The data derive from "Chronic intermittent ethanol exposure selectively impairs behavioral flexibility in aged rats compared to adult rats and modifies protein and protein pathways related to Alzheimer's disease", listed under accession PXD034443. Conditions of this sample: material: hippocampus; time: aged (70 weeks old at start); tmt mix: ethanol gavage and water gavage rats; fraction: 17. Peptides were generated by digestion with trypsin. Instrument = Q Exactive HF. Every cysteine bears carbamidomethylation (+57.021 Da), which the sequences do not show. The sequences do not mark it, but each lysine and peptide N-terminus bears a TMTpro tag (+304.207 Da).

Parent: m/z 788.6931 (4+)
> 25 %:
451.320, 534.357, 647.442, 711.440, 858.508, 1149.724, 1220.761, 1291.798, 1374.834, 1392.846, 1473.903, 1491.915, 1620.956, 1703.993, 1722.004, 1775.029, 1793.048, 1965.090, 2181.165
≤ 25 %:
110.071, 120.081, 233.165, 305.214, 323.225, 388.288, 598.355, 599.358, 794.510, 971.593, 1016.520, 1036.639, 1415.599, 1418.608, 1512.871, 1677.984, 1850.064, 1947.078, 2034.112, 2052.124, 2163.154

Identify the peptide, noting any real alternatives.
#1 KNGQLAATVETAGDSELFLM(ox)K - secure, 99%

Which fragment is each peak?
451.320 is y1, 598.355 is y2, 711.440 is y3, 858.508 is y4, 971.593 is y5, 1036.639 is b4, 1149.724 is b5, 1220.761 is b6, 1291.798 is b7, 1392.846 is b8, 1491.915 is b9, 1620.956 is b10, 1722.004 is b11, 1793.048 is b12, 1850.064 is b13, 1965.090 is b14, 2052.124 is b15, 2181.165 is b16, 534.357 is y2-CH4SO, 647.442 is y3-CH4SO, 794.510 is y4-CH4SO, 1374.834 is b8-H2O, 1473.903 is b9-H2O, 1703.993 is b11-H2O, 1775.029 is b12-H2O, 1947.078 is b14-H2O, 2034.112 is b15-H2O, 2163.154 is b16-H2O, 120.081 is imm. F, 305.214 is whole tag

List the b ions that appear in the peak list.
b4, b5, b6, b7, b8, b9, b10, b11, b12, b13, b14, b15 and b16.

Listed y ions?
y1, y2, y3, y4 and y5.

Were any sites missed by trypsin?
n = 1; after K1.

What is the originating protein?
Fascin (Fscn1, P85845), residues 359 to 379; number of other genes with the same peptide: 1.